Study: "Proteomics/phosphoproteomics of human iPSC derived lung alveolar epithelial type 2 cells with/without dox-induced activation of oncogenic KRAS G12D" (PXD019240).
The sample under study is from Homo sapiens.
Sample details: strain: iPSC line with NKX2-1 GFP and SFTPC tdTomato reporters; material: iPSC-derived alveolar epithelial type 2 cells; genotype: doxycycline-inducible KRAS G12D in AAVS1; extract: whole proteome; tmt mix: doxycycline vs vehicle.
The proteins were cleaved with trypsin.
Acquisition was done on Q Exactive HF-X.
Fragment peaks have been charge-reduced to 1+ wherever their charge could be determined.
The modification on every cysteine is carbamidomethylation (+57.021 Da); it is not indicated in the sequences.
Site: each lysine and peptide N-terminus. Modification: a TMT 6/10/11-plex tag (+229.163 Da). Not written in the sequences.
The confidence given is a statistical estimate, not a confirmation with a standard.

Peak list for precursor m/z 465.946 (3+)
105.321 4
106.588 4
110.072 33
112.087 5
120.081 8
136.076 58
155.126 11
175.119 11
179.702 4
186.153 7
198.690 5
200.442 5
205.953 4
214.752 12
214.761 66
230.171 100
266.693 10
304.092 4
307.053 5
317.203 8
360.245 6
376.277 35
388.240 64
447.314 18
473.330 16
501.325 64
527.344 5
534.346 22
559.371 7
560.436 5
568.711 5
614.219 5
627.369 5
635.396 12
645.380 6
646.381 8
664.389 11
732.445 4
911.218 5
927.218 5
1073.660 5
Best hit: SAIYPTSAK
Match probability: 99%
Mods: only the fixed ones | Monoisotopic mass: 1394.8175 Da | Bonds covered: 8 of 8 | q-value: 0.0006 | Species: Homo sapiens | Order not shown by the fragments: none
Annotation:
230.171: whole tag
501.325: b3
388.240: b2
136.076: Y immonium
376.277: y1
534.346: y3
447.314: y2
473.330: a3
635.396: y4
664.389: b4
317.203: b1
646.381: b4-H2O
360.245: a2
732.445: y5